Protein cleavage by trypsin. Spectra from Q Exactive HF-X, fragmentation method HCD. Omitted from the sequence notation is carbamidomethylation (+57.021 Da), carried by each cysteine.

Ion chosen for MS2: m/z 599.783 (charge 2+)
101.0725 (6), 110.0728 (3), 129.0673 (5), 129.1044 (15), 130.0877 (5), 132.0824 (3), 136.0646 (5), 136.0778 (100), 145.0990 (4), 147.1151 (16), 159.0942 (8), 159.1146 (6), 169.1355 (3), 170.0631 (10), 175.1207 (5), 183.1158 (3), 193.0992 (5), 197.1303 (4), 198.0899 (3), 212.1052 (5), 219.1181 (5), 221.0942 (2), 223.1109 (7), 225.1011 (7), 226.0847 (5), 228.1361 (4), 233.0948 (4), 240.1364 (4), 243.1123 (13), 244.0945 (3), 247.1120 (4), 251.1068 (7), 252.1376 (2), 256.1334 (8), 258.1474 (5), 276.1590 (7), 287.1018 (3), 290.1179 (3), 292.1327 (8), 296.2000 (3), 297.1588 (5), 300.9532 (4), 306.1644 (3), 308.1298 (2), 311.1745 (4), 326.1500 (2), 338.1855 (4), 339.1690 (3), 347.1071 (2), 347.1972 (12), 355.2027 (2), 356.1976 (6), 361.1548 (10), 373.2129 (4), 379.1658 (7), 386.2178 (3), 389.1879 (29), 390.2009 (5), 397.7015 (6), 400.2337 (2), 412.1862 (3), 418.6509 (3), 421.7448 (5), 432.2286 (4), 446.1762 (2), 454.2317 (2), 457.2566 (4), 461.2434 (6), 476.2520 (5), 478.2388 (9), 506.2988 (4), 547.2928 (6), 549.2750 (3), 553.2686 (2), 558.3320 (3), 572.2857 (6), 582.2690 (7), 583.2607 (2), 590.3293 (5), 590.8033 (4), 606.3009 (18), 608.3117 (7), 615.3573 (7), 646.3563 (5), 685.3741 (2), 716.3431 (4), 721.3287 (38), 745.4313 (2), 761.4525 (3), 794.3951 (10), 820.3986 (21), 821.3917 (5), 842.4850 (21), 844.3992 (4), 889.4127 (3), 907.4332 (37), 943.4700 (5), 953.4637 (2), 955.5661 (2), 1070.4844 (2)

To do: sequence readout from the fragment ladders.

Converting the precursor at m/z 599.783 (2+) to neutral mass gives 1197.551 Da.

For the y series, read from the C-terminus and start from water plus a proton (19.018):
y1 147.1151: +128.0973 = K
y2 276.1590: +129.0439 = E
y3 347.1972: +71.0382 = A
y5 549.2750: +202.0778 = tentatively A + M, or D + S, or T + T, order unknown
y6 606.3009: +57.0259 = G
y8 820.3986: +214.0977 = tentatively D + V, order unknown
y9 907.4332: +87.0346 = S
y10 1070.4844: +163.0512 = Y
Taking the last y ion from MH+ leaves 128.07 = tentatively Q, or A + G, order unknown

The b-ion series, read from the N-terminus, with a start of 1.007 (one proton):
b 129.0673: +128.0600 = tentatively Q, or A + G, order unknown
b 292.1327: +163.0654 = Y
b 379.1658: +87.0331 = S
b 478.2388: +99.0730 = V
b 721.3287: +243.0899 = tentatively D + Q, or E + N, or G + W, order unknown

Across the two ladders, b 478.2388 to the complement of y 606.3009: 115.03 = D
Across the two ladders, b 721.3287 to the complement of y 549.2750: 71.04 = A
Across the two ladders, b 721.3287 to the complement of y 347.1972: 131.04 = M

Combined: [gap 128.0600]YSVDGAMAEK. These steps give only the mass of each gap.

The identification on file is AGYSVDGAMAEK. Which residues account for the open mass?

The gap of 128.0600 is AG, calculated 128.059.
Calculated mass 1197.534 Da; observed 1197.551 Da.

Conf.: confident
Fragment annotation: 101.0725 [a2] | 129.0673 [b2] | 129.1044 [y1-18] | 130.0877 [y1-17] | 136.0778 [imm(Y)] | 147.1151 [y1] | 193.0992 [internal GY-28] | 221.0942 [internal GY] | 223.1109 [internal YS-28] | 233.0948 [internal YS-18] | 244.0945 [internal DGA] | 251.1068 [internal YS] | 258.1474 [y2-18] | 276.1590 [y2] | 290.1179 [internal GYS-18] | 292.1327 [b3] | 308.1298 [internal GYS] | 347.1972 [y3] | 361.1548 [b4-18] | 379.1658 [b4] | 478.2388 [b5] | 549.2750 [y5] | 606.3009 [y6] | 721.3287 [b8] | 820.3986 [y8] | 889.4127 [y9-18] | 907.4332 [y9] | 1070.4844 [y10]